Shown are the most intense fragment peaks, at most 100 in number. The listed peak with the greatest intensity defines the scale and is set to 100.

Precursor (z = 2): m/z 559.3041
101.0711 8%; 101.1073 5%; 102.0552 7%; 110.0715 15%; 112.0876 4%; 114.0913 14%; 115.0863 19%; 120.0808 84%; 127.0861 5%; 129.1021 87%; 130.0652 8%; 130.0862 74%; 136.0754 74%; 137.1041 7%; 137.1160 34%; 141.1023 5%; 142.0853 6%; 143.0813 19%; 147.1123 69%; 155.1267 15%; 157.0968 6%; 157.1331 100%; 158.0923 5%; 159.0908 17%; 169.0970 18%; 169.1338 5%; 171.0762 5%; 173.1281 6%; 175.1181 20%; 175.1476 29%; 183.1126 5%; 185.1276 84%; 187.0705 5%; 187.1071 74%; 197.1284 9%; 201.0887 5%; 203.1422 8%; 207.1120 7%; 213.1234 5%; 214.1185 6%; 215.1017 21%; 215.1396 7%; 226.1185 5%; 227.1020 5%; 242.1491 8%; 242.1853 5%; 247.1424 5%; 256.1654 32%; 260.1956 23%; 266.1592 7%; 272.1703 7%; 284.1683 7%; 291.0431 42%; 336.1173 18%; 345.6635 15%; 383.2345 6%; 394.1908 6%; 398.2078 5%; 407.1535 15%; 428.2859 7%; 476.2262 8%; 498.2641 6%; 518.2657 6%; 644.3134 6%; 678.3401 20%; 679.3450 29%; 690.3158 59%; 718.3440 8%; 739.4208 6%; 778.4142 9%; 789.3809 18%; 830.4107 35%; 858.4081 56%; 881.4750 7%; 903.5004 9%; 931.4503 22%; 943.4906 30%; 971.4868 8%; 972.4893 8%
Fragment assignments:
y(1) 147.1123
y(2) 260.1956
y(4) 428.2859
y(7) 903.5004
b(2) 215.1017
b(4) 518.2657
b(5) 690.3158
b(5) 2+ 345.6635
b(6) 2+ 394.1908
b(7) 858.4081
b(8) 971.4868
y(1)-H2O 129.1021
y(1)-NH3 130.0862
y(2)-H2O 242.1853
a(2) 187.1071
a(7) 830.4107
a(8) 943.4906
internal-FRD(+57.02) 476.2262
Imm-K 101.1073
Imm-R-NH3 112.0876
Imm-F 120.0808
b(8) iso1 972.4893
Putative peptide: DVFRD(+57.02)PALK (confidence 90%)
Formula: C50H80N14O15; Theoretical neutral mass: 1116.5928 Da; Mass error: +0.8 ppm; Intensity explained: 44%; Cleavages seen: 6 of 8; Protein: Large ribosomal subunit protein eL27 (RPL27, P61353); Location: 99-107; Protein's organism: Homo sapiens; Observed mass: 1116.594 Da; Order not fixed by the main ion series: D1-V2, F3-R4

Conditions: The sample derives from Homo sapiens. Recorded for this sample: strain: HEK293T; material: nuclear extract pull-down; extract: mononucleosome pull-down, in-gel digest; bait: H2AK119ub1 mononucleosome and unmodified H2A mononucleosome mixed. Cleavage enzyme: trypsin. Spectra were recorded on Q Exactive using HCD fragmentation.